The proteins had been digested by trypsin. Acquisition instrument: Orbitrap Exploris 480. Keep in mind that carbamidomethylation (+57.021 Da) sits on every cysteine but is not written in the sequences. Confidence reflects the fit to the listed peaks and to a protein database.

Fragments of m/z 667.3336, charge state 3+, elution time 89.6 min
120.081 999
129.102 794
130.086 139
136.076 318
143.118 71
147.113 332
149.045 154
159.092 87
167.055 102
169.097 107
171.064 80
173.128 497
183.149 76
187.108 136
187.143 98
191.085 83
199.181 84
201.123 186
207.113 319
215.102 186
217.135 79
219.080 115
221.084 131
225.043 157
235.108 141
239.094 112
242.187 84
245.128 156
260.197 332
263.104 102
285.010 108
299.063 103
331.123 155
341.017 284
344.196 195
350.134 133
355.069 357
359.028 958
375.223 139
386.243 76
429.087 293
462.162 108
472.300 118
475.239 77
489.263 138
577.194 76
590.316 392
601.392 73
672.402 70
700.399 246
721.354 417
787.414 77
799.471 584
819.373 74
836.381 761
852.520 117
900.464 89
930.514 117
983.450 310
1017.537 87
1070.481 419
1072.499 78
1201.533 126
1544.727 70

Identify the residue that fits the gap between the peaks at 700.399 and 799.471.
The gap comes to 99.072. The residue that fits is valine (V), residue mass 99.068.

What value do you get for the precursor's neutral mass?
1998.979 Da = 3 × (m/z − 1.00728).

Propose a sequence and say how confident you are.
VDIKPFVMSFDMTNDLK
Match confidence: 99%

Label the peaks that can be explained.
- 120.08: imm(F)
- 129.10: y1-H2O
- 836.38: y7
- 799.47: b7
- 1070.48: y9
- 721.35: y6
- 590.32: y5
- 147.11: y1
- 260.20: y2
- 207.11: int(SF-CO)
- 983.45: y8
- 700.40: b6
- 344.20: int(PFV)
- 215.10: b2
- 245.13: int(PF)
- 331.12: int(TND)
- 235.11: int(SF)
- 375.22: y3
- 130.09: y1-NH3
- 489.26: y4
- 187.11: a2
- 350.13: int(SFD)
- 930.51: b8
- 219.08: int(MS)
- 462.16: int(DMTN)
- 263.10: int(FD)
- 1017.54: b9
- 242.19: y2-H2O
- 191.09: int(MS-CO)
- 217.14: int(PF-CO)
- 475.24: int(PFVM)
- 672.40: a6

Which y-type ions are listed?
y1, y2, y3, y4, y5, y6, y7, y8 and y9.